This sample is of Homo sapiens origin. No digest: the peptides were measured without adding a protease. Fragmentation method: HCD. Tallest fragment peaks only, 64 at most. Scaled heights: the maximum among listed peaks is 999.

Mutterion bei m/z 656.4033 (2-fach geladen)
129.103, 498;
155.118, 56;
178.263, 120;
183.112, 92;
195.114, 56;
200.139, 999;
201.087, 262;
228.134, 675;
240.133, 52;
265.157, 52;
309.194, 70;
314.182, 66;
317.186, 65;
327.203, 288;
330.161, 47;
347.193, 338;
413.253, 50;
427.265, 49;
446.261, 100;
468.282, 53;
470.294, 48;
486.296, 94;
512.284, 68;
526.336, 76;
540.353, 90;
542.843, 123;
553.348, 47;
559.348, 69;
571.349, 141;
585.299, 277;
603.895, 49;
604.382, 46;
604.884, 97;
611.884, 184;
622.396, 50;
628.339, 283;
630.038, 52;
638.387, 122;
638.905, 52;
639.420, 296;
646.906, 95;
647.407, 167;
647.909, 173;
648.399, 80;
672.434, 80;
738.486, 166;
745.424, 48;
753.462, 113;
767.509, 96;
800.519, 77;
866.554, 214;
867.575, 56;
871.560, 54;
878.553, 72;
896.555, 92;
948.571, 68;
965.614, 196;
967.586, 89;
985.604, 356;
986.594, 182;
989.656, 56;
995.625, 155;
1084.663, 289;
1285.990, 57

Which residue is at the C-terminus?
A = alanine.

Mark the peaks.
347.193 (y3); 446.261 (y4); 559.348 (y5); 672.434 (y6); 800.519 (y7); 871.560 (y8); 985.604 (y9); 1084.663 (y10); 542.843 (y10²⁺); 228.134 (b2); 327.203 (b3); 512.284 (b5); 753.462 (b7); 866.554 (b8); 965.614 (b9); 611.884 (b11²⁺); 201.087 (y2-H2O); 967.586 (y9-H2O); 309.194 (b3-H2O); 200.139 (a2); 647.407 (parent-H2O²⁺); 314.182 (internal-NAK); 413.253 (internal-VNAK); 427.265 (internal-NAKL); 470.294 (internal-LVKE); 647.909 (parent-H2O²⁺ M+1)

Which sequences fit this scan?
NLVNAKLLVKEA (very high, 99%)

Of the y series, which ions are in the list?
y3, y4, y5, y6, y7, y8, y9 and y10.